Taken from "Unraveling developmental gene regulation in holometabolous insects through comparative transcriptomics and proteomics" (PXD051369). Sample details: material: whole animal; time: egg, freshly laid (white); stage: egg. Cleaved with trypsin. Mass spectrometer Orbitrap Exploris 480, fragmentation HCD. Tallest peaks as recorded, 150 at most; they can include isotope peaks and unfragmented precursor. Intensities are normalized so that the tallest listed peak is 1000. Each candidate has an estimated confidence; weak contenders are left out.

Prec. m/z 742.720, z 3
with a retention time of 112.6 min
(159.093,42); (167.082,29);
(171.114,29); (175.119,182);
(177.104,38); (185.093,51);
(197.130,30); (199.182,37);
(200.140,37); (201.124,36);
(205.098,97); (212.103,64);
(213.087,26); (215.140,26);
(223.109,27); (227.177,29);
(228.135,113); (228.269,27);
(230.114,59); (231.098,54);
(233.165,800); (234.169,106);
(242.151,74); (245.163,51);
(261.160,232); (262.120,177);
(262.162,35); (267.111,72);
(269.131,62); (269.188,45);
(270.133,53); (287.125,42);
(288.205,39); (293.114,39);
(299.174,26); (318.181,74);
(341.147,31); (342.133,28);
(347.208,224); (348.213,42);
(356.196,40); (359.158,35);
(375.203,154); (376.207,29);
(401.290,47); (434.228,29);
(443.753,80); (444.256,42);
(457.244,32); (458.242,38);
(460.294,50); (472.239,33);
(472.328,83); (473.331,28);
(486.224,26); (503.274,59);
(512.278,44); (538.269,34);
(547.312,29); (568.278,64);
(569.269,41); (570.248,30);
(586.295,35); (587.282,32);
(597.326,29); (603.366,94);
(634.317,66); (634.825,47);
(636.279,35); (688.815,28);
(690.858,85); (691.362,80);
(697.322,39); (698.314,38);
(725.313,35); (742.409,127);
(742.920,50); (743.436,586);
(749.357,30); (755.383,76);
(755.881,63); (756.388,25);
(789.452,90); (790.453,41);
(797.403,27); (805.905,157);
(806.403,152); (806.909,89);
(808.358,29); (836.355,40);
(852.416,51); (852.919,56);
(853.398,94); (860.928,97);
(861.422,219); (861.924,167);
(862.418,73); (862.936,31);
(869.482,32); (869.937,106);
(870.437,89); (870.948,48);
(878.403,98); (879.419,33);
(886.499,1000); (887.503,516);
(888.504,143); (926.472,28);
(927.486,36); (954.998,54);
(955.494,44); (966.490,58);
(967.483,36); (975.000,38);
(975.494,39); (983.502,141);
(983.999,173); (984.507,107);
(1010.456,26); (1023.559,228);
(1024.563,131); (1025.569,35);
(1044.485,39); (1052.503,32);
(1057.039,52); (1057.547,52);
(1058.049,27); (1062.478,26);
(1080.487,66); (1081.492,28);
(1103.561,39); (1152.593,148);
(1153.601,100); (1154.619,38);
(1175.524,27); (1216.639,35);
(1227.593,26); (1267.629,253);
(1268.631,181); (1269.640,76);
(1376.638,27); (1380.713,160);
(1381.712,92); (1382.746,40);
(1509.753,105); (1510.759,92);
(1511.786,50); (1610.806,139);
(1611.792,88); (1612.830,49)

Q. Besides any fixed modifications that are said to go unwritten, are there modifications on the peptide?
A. The answer is no.

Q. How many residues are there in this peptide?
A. Residue count: 19.

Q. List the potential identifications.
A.
#1 IFGGIQTEIDEHPWMALLR, 99%

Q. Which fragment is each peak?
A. 175.119: y1, 288.205: y2, 401.290: y3, 472.328: y4, 603.366: y5, 789.452: y6, 886.499: y7, 443.753: y7^2+, 1023.559: y8, 512.278: y8^2+, 1152.593: y9, 1267.629: y10, 634.317: y10^2+, 1380.713: y11, 690.858: y11^2+, 1509.753: y12, 755.383: y12^2+, 1610.806: y13, 805.905: y13^2+, 869.937: y14^2+, 926.472: y15^2+, 954.998: y16^2+, 983.502: y17^2+, 1057.039: y18^2+, 261.160: b2, 318.181: b3, 375.203: b4, 869.482: y7-17, 860.928: y14-18^2+, 861.422: y14-17^2+, 233.165: a2, 347.208: a4, 171.114: int. GI, 177.104: int. FG-28, 199.182: int. LL-28, 205.098: int. FG, 212.103: int. QT-18, 213.087: int. TE-18, 227.177: int. LL, 228.135: int. GGI, 230.114: int. QT, 231.098: int. TE, 242.151: int. IQ, 262.120: int. FGG, 267.111: int. EH, 299.174: int. GIQ, 341.147: int. QTE-18, 356.196: int. GGIQ, 359.158: int. QTE, 472.239: int. IQTE, 159.093: immonium W, 234.169: a2 isotope, 262.162: b2 isotope, 348.213: a4 isotope, 376.207: b4 isotope, 444.256: y7^2+ isotope, 473.331: y4 isotope, 634.825: y10^2+ isotope, 691.362: y11^2+ isotope, 755.881: y12^2+ isotope, 756.388: y12^2+ 2nd isotope, 790.453: y6 isotope, 806.403: y13^2+ isotope, 806.909: y13^2+ 2nd isotope, 861.924: y14-17^2+ isotope, 862.418: y14-17^2+ 2nd isotope, 870.437: y14^2+ isotope, 887.503: y7 isotope, 888.504: y7 2nd isotope, 955.494: y16^2+ isotope, 983.999: y17^2+ isotope, 984.507: y17^2+ 2nd isotope, 1024.563: y8 isotope, 1025.569: y8 2nd isotope, 1057.547: y18^2+ isotope, 1058.049: y18^2+ 2nd isotope, 1153.601: y9 isotope, 1268.631: y10 isotope, 1269.640: y10 2nd isotope, 1381.712: y11 isotope, 1510.759: y12 isotope

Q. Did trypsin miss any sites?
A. None present.

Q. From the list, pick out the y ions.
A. y1, y2, y3, y4, y5, y6, y7, y8, y9, y10, y11, y12, y13, y14, y15, y16, y17 and y18.